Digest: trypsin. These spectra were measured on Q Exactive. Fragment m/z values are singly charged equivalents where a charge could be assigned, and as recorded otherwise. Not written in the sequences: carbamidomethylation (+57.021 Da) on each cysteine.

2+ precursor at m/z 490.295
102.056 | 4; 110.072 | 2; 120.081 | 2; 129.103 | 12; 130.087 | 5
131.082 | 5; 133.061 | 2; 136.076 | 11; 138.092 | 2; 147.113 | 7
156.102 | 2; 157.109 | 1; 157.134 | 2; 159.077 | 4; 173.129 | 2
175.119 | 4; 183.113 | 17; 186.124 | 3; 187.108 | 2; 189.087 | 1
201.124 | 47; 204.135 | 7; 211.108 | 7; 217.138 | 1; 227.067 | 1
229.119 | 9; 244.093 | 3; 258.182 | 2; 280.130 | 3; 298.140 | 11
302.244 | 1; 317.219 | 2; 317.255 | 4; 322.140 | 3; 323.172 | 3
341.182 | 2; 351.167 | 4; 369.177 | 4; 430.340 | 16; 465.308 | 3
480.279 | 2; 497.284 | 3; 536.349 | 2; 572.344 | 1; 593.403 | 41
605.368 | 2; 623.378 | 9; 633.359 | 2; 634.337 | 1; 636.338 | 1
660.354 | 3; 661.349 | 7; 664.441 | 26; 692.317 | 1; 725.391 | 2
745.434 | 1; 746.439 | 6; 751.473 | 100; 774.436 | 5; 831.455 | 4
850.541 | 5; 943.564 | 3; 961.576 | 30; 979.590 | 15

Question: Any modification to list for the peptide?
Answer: No modification to report.

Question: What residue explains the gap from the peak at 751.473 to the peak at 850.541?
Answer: The distance between the peaks is 99.068, which fits the residue mass of valine (V), 99.068.

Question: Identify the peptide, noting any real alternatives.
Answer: EVYKLISK
Conf.: 95%

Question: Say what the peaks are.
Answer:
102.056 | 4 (a1); 110.072 | 2 (n/a); 120.081 | 2 (n/a); 129.103 | 12 (y1-H2O); 130.087 | 5 (y1-NH3)
131.082 | 5 (n/a); 133.061 | 2 (n/a); 136.076 | 11 (Y immonium); 138.092 | 2 (n/a); 147.113 | 7 (y1)
156.102 | 2 (n/a); 157.109 | 1 (n/a); 157.134 | 2 (n/a); 159.077 | 4 (n/a); 173.129 | 2 (n/a)
175.119 | 4 (n/a); 183.113 | 17 (n/a); 186.124 | 3 (n/a); 187.108 | 2 (n/a); 189.087 | 1 (n/a)
201.124 | 47 (a2); 204.135 | 7 (n/a); 211.108 | 7 (b2-H2O); 217.138 | 1 (n/a); 227.067 | 1 (n/a)
229.119 | 9 (b2); 244.093 | 3 (n/a); 258.182 | 2 (n/a); 280.130 | 3 (n/a); 298.140 | 11 (n/a)
302.244 | 1 (n/a); 317.219 | 2 (n/a); 317.255 | 4 (n/a); 322.140 | 3 (n/a); 323.172 | 3 (n/a)
341.182 | 2 (n/a); 351.167 | 4 (n/a); 369.177 | 4 (n/a); 430.340 | 16 (n/a); 465.308 | 3 (n/a)
480.279 | 2 (n/a); 497.284 | 3 (n/a); 536.349 | 2 (n/a); 572.344 | 1 (n/a); 593.403 | 41 (n/a)
605.368 | 2 (a5); 623.378 | 9 (n/a); 633.359 | 2 (b5); 634.337 | 1 (n/a); 636.338 | 1 (n/a)
660.354 | 3 (n/a); 661.349 | 7 (n/a); 664.441 | 26 (n/a); 692.317 | 1 (n/a); 725.391 | 2 (n/a)
745.434 | 1 (n/a); 746.439 | 6 (b6); 751.473 | 100 (y6); 774.436 | 5 (n/a); 831.455 | 4 (n/a)
850.541 | 5 (y7); 943.564 | 3 (n/a); 961.576 | 30 (n/a); 979.590 | 15 (precursor)

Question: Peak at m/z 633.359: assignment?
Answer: At m/z 633.359: b5, corresponding to the first 5 residues (EVYKL), charge 1+.

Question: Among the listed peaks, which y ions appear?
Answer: y1, y6 and y7.